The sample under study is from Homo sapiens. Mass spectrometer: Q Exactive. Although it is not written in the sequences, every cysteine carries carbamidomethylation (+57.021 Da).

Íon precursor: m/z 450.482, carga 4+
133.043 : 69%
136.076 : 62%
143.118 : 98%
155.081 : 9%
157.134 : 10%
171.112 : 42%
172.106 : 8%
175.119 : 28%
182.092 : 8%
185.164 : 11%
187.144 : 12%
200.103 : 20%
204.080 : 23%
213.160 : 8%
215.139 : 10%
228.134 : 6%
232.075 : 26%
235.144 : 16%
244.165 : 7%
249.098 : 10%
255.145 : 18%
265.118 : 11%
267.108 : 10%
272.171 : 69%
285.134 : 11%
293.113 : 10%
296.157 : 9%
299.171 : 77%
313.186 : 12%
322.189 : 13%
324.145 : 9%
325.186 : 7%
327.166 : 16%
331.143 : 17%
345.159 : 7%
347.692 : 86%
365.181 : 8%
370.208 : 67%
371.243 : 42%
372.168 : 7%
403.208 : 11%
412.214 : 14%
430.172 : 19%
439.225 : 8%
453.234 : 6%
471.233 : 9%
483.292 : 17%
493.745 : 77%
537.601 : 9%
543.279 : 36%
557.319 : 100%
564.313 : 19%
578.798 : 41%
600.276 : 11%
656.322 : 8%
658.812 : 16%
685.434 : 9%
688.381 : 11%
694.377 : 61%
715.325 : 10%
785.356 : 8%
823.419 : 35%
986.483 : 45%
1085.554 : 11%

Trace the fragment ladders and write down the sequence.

The precursor ion (m/z 450.482, charge 4+) has a neutral mass of 1797.899 Da.

Reading the y ions from the C-terminus, with water plus a proton (19.018) as the start:
y1 175.119: +156.101 = R
y2 272.171: +97.052 = P
y3 371.243: +99.072 = V
y4 557.319: +186.076 = W
y5 694.377: +137.058 = H
y6 823.419: +129.042 = E
y7 986.483: +163.064 = Y
y8 1085.554: +99.071 = V
From the final y ion to the whole peptide (MH+): 713.35 = a gap, left open

b series, N-terminal end first, starting from the mass of a proton (1.007):
b2 171.112: +170.105 = tentatively A + V, or G + L/I, order unknown
b3 299.171: +128.059 = Q
b4 370.208: +71.037 = A
b5 483.292: +113.084 = L/I

From b 483.292, y 1085.554 and the neutral mass: 231.07 = tentatively A + C(+57.02), order unknown

These singly charged ions give only part of the sequence: <170.105>QAL<231.07>VYEHWVPR. Mass does not tell L from I, so L stands for either.

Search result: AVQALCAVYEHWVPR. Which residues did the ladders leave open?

AV accounts for the 170.105 gap (calc. 170.106).
C(+57.02)A accounts for the 231.07 gap (calc. 231.068).
The peptide's calculated mass is 1797.898 Da.

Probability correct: 0.99
Peaks accounted for:
| m/z | ion |
|---|---|
| 133.043 | imm C(cam) |
| 136.076 | imm Y |
| 143.118 | a2 |
| 171.112 | b2 |
| 172.106 | int(QA-CO) |
| 175.119 | y1 |
| 200.103 | int(QA) |
| 204.080 | int(CA-CO) |
| 228.134 | int(VQ) |
| 232.075 | int(CA) |
| 249.098 | int(EH-H2O) |
| 255.145 | y2-NH3 |
| 265.118 | int(YE-CO) |
| 267.108 | int(EH) |
| 272.171 | y2 |
| 293.113 | int(YE) |
| 299.171 | b3 |
| 313.186 | int(QAL) |
| 324.145 | int(HW) |
| 331.143 | int(CAV) |
| 345.159 | int(ALC) |
| 347.692 | y5++ |
| 370.208 | b4 |
| 371.243 | y3 |
| 403.208 | y6-H2O++ |
| 412.214 | y6++ |
| 430.172 | int(YEH) |
| 483.292 | b5 |
| 493.745 | y7++ |
| 543.279 | y8++ |
| 557.319 | y4 |
| 578.798 | y9++ |
| 658.812 | y10++ |
| 694.377 | y5 |
| 823.419 | y6 |
| 986.483 | y7 |
| 1085.554 | y8 |